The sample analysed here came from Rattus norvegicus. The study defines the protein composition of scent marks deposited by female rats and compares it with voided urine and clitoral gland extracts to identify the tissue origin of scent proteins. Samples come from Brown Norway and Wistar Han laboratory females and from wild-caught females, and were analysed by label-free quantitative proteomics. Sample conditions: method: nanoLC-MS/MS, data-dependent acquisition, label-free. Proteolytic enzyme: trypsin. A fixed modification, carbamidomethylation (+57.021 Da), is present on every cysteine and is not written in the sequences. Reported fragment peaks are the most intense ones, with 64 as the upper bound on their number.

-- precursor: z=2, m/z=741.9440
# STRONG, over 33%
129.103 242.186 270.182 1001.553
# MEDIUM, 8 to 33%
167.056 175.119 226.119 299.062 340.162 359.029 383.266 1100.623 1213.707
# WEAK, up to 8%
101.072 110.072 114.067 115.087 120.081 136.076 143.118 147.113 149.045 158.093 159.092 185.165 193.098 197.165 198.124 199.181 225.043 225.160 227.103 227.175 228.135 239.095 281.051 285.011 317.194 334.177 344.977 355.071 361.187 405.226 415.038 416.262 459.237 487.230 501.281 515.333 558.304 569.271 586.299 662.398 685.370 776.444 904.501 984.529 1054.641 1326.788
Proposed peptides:
- VAVLVSRTVGPTQR (confidence 0.75)
- anything else (confidence 0.25)
Annotated peaks:
immonium Q 101.072
a2 143.118
y1-NH3 158.093
y1 175.119
a3 242.186
b3 270.182
b4 383.266
y4 501.281
y5 558.304
y9-NH3 984.529
y9 1001.553
y10 1100.623
y11 1213.707